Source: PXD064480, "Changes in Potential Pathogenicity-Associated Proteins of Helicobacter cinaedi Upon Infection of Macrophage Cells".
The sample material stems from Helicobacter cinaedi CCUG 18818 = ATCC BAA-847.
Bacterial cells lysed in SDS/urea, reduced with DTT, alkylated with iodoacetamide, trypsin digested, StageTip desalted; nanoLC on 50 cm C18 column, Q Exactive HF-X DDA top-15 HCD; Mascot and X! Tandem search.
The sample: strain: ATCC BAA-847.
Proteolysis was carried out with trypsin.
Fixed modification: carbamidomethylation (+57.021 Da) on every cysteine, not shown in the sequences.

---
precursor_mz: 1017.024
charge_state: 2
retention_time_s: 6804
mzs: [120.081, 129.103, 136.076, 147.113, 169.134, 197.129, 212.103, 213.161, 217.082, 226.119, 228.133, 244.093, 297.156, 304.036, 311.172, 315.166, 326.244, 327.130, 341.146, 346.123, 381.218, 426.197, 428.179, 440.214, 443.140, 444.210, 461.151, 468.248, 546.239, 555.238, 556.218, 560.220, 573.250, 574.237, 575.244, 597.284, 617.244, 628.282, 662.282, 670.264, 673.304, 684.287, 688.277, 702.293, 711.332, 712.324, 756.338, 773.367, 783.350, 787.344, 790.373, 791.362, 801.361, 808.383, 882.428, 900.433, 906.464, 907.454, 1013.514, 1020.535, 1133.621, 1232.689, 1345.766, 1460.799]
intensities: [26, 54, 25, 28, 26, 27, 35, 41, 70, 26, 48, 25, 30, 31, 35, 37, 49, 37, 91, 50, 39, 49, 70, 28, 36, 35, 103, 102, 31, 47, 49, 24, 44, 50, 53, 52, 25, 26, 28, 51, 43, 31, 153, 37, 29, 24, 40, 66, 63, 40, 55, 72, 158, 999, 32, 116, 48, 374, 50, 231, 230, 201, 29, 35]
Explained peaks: immonium F (120.08); y_1-H2O (129.10); y_1 (147.11); int VP-CO (169.13); int VP (197.13); int PN (212.10); int IV (213.16); int SE (217.08); b_3 (228.13); int NE (244.09); b_4-H2O (297.16); int VPN (311.17); b_4 (315.17); int IVI (326.24); int PNE (341.15); int SEE (346.12); y_3 (381.22); b_5-H2O (426.20); int PNES (428.18); int VPNE (440.21); b_5 (444.21); int SEED (461.15); y_4 (468.25); b_6-H2O (555.24); b_6 (573.25); int PNESF (575.24); y_5 (597.28); int PNESFS (662.28); b_7-H2O (670.26); b_7 (688.28); y_6 (711.33); a_8 (773.37); b_8-H2O (783.35); y_7-H2O (790.37); y_7-NH3 (791.36); b_8 (801.36); y_7 (808.38); b_9-H2O (882.43); b_9 (900.43); y_8 (907.45); b_10 (1013.51); y_9 (1020.54); y_10 (1133.62); y_11 (1232.69); y_12 (1345.77); y_13 (1460.80)
Top hit: AGVSEEDIVIIVPNESFSK
Match confidence: confident, 99%
Runners-up: none
Modifications: none; Chemical formula: C90H145N21O32; Monoisotopic mass: 2032.0365 Da; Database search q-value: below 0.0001; Order not fixed by the main ion series: A1-V3, F17-S18